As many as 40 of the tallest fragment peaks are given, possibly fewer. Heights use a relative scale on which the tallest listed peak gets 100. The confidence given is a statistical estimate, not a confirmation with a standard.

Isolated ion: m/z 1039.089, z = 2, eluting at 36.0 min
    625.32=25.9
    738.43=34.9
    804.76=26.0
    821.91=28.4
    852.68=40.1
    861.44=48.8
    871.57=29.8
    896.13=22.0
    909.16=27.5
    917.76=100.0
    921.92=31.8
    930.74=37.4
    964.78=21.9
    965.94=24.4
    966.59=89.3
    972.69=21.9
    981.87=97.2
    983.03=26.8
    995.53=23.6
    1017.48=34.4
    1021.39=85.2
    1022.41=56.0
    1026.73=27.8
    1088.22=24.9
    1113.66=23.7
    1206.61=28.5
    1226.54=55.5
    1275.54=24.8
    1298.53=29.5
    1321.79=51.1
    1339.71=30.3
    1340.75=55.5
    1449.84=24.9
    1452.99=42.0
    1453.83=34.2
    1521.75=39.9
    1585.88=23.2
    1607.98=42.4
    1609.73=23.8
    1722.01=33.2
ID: DKLLSAQDEILLLHQAAAK (very strong)
Modifications: none; Elemental formula: C92H157N25O29; Monoisotopic mass: 2076.1579 Da; Explained intensity: 50%; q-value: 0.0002; Measured neutral mass: 2076.163 Da; Order not fixed by the main ion series: S5-A6, E9-I10, H14-A17, A18-K19
Assigned peaks: 625.32 -> y6 | 738.43 -> y7 | 964.78 -> y9 | 1206.61 -> y11 | 1321.79 -> y12 | 1449.84 -> y13 | 1607.98 -> y15 | 804.76 -> y15++ | 861.44 -> y16++ | 917.76 -> y17++ | 981.87 -> y18++ | 871.57 -> b8 | 1113.66 -> b10 | 1226.54 -> b11 | 1339.71 -> b12 | 1452.99 -> b13 | 930.74 -> b17++ | 972.69 -> y18-H2O++ or a9 | 1453.83 -> b13 iso1

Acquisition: The specimen is from Rattus norvegicus. Recorded for this sample: strain: Brown Norway; material: retina. Digest: trypsin. Analysis was carried out on LTQ Orbitrap Velos. The fragment scans are low resolution (about ±0.5 m/z).